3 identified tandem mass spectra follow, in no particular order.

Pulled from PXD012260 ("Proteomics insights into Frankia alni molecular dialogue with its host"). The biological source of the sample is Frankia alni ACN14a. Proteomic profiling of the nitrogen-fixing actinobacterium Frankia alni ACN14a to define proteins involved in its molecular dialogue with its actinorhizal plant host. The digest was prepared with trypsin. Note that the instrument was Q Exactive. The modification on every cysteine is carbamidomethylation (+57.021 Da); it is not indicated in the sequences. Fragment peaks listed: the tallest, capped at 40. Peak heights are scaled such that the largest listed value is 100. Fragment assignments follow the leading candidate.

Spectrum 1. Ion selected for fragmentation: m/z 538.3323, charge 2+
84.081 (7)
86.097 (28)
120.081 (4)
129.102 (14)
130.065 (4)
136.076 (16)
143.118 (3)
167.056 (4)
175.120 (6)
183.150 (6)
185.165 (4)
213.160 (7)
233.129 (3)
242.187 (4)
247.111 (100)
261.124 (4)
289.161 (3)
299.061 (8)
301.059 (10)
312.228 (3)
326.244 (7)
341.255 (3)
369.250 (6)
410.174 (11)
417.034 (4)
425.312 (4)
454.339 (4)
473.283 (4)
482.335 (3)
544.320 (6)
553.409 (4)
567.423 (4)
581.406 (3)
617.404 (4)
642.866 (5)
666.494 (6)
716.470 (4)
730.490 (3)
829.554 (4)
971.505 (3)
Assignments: K-NH3 immonium = 84.081 | L/I immonium = 86.097 | Y immonium = 136.076 | int. LV-CO = 185.165 | int. LV = 213.160 | int. YP-CO = 233.129 | b2 = 242.187 | y2 = 247.111 | int. YP = 261.124 | int. VLV = 312.228 | int. LVL = 326.244 | int. KLV = 341.255 | y3 = 410.174 | int. LVLV = 425.312 | b4 = 454.339 | y8-NH3++ = 473.283 | b5 = 567.423 | b6 = 666.494 | b7 = 829.554
Shortlist:
1. IKLVLVYPM | high

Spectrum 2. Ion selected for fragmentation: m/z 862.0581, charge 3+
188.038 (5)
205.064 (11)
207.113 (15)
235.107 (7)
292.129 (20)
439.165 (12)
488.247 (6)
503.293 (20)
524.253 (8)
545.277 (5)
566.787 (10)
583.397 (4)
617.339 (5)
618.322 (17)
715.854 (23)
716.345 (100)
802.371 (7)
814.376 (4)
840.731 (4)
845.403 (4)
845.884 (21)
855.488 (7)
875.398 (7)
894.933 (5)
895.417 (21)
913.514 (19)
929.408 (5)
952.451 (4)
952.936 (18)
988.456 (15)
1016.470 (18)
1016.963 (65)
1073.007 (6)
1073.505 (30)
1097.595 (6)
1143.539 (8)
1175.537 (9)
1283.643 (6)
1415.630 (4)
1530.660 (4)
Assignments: int. GM(ox) = 205.064 | a2 = 207.113 | b2 = 235.107 | b3 = 292.129 | b4 = 439.165 | y4 = 503.293 | y10++ = 566.787 | y5 = 618.322 | y13++ = 716.345 | y15++ = 802.371 | p-CH4SO+++ = 840.731 | y16++ = 845.884 | y17++ = 895.417 | y18++ = 952.936 | y19++ = 988.456 | y20++ = 1016.963 | y21++ = 1073.505 | y23-CH4SO++ = 1143.539 | y23++ = 1175.537
Shortlist:
1. AYGM(ox)LGADVSGDPSDRTAADN(deam)QTVR | fairly high

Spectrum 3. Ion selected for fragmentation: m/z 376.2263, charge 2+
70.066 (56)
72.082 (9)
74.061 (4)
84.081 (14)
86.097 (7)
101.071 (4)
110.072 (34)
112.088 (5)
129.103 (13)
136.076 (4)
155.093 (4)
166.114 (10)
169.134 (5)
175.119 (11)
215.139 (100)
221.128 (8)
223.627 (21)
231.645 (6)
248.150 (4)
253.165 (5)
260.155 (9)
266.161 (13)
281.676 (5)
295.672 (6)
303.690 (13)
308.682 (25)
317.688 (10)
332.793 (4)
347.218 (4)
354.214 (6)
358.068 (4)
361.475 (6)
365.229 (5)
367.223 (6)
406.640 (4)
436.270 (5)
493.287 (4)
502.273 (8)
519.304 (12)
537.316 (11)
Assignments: P immonium = 70.066 | V immonium = 72.082 | T immonium = 74.061 | K-NH3 immonium = 84.081 | H immonium = 110.072 | y2 = 215.139 | b2-H2O = 248.150 | b5-H2O++ = 260.155 | b2 = 266.161 | b6-H2O++ = 308.682 | b6++ = 317.688 | b3-H2O = 347.218 | b3 = 365.229 | p-H2O++ = 367.223 | b4 = 436.270 | b5-H2O = 519.304 | b5 = 537.316
Shortlist:
1. HKVATPV | fairly high